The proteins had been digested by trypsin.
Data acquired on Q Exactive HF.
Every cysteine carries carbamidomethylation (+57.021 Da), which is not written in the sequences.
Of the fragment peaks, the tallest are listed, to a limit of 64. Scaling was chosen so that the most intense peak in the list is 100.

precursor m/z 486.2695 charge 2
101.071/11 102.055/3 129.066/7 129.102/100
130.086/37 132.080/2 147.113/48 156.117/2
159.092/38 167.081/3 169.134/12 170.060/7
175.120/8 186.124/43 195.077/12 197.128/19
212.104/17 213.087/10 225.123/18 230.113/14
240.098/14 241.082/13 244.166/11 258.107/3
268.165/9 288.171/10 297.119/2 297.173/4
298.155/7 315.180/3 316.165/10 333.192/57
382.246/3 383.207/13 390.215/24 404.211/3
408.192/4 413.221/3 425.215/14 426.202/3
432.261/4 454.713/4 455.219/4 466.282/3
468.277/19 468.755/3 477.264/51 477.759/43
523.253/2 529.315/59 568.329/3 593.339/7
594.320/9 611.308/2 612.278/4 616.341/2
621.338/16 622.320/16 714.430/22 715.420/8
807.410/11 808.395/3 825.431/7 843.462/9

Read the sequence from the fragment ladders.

The precursor appears at m/z 486.2695 with charge 2+; its neutral mass is 970.524 Da.

y ions: C-terminus first, starting mass water plus a proton (19.018):
y1 147.113: +128.095 = K
y2 333.192: +186.079 = W
y3 432.261: +99.069 = V
y4 529.315: +97.054 = P
y6 714.430: +185.115 = possibly G + K (order not shown)
y7 843.462: +129.032 = E
Spacing between the final y ion and MH+: 128.07 = Q

b series | from N-terminus | start H+ (1.007):
b2 258.107: +257.100 = possibly A + W, or C(+57.02) + P, or E + Q (order not shown)
b(n) 825.431: +567.324 = a stretch that the mass alone does not identify
End of the b ladder to MH+ - H2O: 128.09 = K

Sequence with mass gaps: QE{185.115}PVWK.

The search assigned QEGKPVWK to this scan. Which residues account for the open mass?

The gap of 185.115 is GK, calculated 185.116.
Whole peptide: calculated 970.524 Da, measured 970.524.

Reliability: 99%
Peak identities:
a1: 101.071
imm. E: 102.055
y1-H2O: 129.102
y1-NH3: 130.086
y1: 147.113
imm. W: 159.092
internal PV-CO: 169.134
internal GK: 186.124
internal PV: 197.128
a2: 230.113
b2-H2O: 240.098
b2-NH3: 241.082
b2: 258.107
b3-H2O: 297.119
y2-H2O: 315.180
y2-NH3: 316.165
y2: 333.192
internal GKPV: 382.246
internal PVW: 383.207
b7-H2O 2+: 404.211
b7 2+: 413.221
b4-H2O: 425.215
b4-NH3: 426.202
y3: 432.261
parent-H2O 2+: 477.264
parent-NH3 2+: 477.759
b5-NH3: 523.253
y4: 529.315
b6-H2O: 621.338
b6-NH3: 622.320
y6: 714.430
b7-H2O: 807.410
b7-NH3: 808.395
b7: 825.431
y7: 843.462